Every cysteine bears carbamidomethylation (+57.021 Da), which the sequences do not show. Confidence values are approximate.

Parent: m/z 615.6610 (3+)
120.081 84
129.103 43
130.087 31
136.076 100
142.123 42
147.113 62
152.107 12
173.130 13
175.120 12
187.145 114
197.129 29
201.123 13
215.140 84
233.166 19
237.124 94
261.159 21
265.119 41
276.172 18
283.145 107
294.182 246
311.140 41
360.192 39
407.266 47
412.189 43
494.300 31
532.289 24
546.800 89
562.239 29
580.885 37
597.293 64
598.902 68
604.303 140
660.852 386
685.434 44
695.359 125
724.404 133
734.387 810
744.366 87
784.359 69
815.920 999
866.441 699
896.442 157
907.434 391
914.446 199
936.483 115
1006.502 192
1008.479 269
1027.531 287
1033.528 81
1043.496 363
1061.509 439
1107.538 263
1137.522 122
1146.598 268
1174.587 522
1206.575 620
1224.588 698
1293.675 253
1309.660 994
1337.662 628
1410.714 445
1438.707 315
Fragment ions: y1 at 147.113 | y2 at 294.182 | y3 at 407.266 | y4 at 494.300 | y6 at 724.404 | y8 at 936.483 | y9²⁺ at 546.800 | y10²⁺ at 604.303 | y11²⁺ at 660.852 | y12²⁺ at 734.387 | y13²⁺ at 815.920 | y14²⁺ at 866.441 | b2 at 215.140 | b12 at 1438.707 | y1-H2O at 129.103 | y1-NH3 at 130.087 | y2-H2O at 276.172 | b2-H2O at 197.129 | b3-H2O at 360.192 | a2 at 187.145 | a12 at 1410.714 | internal TYF at 412.189 | internal FLDR at 532.289 | imm F at 120.081 | imm Y at 136.076
Proposed sequence: ITYFLDRPDVMSLFK (99%)
Chemical formula: C87H133N19O23S
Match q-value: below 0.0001

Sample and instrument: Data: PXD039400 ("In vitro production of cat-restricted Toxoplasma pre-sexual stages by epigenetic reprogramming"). Species listed for the study: Homo sapiens and Toxoplasma gondii RH. Digestion of the proteins employed trypsin. Recorded on Q Exactive HF.